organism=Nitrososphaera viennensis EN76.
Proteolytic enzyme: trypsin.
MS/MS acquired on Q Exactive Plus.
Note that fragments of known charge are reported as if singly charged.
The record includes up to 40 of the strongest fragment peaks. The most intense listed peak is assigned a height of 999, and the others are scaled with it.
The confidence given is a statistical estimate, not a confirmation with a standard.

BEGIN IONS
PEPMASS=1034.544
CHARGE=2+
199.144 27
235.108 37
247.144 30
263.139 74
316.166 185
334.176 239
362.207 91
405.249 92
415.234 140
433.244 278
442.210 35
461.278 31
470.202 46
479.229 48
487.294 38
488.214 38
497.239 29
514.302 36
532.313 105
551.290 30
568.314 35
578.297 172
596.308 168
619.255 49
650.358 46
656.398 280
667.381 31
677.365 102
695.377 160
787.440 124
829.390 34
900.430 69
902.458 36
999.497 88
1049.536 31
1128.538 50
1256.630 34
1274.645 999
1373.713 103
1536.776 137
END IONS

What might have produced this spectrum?
1. VSFVVYVPGAFDMPLAVEK	0.98

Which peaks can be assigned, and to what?
199.144 (int(VV)); 235.108 (int(SF)); 247.144 (int(FV)); 263.139 (int(VY)); 316.166 (b3-H2O); 334.176 (b3); 362.207 (int(VVY)); 405.249 (a4); 415.234 (b4-H2O); 433.244 (b4); 461.278 (int(VVYV)); 488.214 (int(PGAFD)); 514.302 (b5-H2O); 532.313 (b5); 619.255 (int(PGAFDM)); 656.398 (y6); 667.381 (a6); 677.365 (b6-H2O); 695.377 (b6); 787.440 (y7); 902.458 (y8); 1049.536 (y9); 1256.630 (y12-H2O); 1274.645 (y12); 1373.713 (y13); 1536.776 (y14)

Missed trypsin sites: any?
Missed sites: 0.

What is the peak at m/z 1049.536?
m/z 1049.536: y9, the last 9 residues (FDMPLAVEK), charge 1+.

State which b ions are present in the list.
b3, b4, b5 and b6.